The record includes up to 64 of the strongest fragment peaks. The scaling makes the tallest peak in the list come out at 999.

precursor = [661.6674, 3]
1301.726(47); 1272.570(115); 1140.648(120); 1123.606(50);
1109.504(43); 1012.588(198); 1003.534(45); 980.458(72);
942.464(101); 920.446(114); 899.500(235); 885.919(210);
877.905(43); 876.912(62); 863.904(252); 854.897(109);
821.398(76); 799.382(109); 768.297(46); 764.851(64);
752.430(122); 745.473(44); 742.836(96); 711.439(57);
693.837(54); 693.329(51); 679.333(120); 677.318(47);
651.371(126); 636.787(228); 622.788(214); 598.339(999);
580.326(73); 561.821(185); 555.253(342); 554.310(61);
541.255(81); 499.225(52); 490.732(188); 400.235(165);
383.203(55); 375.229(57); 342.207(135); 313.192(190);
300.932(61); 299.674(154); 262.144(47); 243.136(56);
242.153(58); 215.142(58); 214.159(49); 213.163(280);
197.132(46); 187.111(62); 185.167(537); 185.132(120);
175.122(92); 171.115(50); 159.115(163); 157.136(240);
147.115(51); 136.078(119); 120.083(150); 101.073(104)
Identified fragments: -
Candidate: no confident match
Observed mass: 1981.980 Da

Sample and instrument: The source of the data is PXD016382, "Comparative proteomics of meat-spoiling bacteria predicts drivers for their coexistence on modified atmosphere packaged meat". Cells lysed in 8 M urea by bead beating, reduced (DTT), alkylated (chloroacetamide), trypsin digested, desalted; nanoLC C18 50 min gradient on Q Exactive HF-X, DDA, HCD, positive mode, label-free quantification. The sample was digested using trypsin. MS instrument: Q Exactive HF-X | fragmentation: HCD.